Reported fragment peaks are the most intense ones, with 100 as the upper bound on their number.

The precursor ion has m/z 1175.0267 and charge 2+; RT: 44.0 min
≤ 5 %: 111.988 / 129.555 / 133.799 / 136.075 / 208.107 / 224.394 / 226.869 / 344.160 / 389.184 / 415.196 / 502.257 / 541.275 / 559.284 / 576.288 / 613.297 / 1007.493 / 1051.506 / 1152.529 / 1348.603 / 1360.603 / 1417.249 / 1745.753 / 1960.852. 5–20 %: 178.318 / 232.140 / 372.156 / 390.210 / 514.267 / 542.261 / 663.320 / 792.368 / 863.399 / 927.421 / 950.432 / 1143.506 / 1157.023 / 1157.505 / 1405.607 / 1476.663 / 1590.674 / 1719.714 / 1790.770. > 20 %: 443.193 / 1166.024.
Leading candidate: not identified

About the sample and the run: Organisms in this study: Yarrowia lipolytica and Rhodotorula toruloides. Conditions of this sample: strain: IFO0880; material: cells; method: label-free data-dependent acquisition, Orbitrap Fusion Lumos. Peptides were produced with trypsin as the protease. How were the ions fragmented? By HCD.